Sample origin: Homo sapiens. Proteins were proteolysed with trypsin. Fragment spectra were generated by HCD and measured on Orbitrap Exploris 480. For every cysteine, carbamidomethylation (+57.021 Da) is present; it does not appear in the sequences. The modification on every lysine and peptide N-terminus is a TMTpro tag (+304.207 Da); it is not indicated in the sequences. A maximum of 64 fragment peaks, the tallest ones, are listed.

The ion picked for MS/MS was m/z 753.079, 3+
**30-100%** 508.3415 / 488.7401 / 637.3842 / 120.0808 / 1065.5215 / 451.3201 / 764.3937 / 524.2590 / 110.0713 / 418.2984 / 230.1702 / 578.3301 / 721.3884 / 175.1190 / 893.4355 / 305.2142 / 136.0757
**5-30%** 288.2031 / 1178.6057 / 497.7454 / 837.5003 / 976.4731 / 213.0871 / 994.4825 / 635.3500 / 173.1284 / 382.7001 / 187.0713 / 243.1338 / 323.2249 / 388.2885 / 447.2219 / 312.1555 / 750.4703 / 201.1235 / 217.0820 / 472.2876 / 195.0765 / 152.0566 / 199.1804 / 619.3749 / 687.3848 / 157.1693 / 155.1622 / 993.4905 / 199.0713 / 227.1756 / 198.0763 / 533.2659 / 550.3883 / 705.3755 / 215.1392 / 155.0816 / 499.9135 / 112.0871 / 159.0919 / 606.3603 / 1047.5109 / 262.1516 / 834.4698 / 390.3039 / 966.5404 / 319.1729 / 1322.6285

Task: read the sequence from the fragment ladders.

Neutral precursor mass: 2256.215 Da, from m/z 753.079 at charge 3+.

y series from the C-terminal end, starting value H2O + H+ (19.018):
y1 451.3201: +432.3023 = K(+304.21)
y2 508.3415: +57.0214 = G
y3 637.3842: +129.0427 = E
y4 750.4703: +113.0861 = L/I
y5 837.5003: +87.0300 = S
y6 966.5404: +129.0401 = E
Intact peptide (MH+) less the final y ion: 1290.68 = an unassigned stretch

Reading the b ions from the N-terminus, with a proton (1.007) as the start:
b1 418.2984: +417.2911 = L/I with the terminal +304.21
b2 578.3301: +160.0317 = C(+57.02)
b3 635.3500: +57.0199 = G
b4 764.3937: +129.0437 = E
b5 893.4355: +129.0418 = E
b6 994.4825: +101.0470 = T
b7 1065.5215: +71.0390 = A
b8 1178.6057: +113.0842 = L/I

b 1178.6057 plus y 966.5404 differs from the neutral mass plus two protons by 113.08 = L/I

The peptide assignment is ICGEETALIESIEGK, for which the calculated mass is 2256.217 Da. Note that the steps do not separate L from I.

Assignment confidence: 99%
Fragment ions: {"508.3415": "y2", "637.3842": "y3", "1065.5215": "b7", "451.3201": "y1", "764.3937": "b4", "418.2984": "b1", "578.3301": "b2", "893.4355": "b5", "305.2142": "tag ion", "1178.6057": "b8", "837.5003": "y5", "976.4731": "b6-H2O", "994.4825": "b6", "635.3500": "b3", "173.1284": "internal-SI-CO", "187.0713": "internal-GE", "243.1338": "internal-IE", "750.4703": "y4", "201.1235": "internal-SI", "217.0820": "internal-ES", "199.1804": "internal-LI-CO", "619.3749": "y3-H2O", "199.0713": "internal-ES-H2O", "227.1756": "internal-LI", "215.1392": "internal-IE-CO", "1047.5109": "b7-H2O", "390.3039": "a1", "966.5404": "y6"}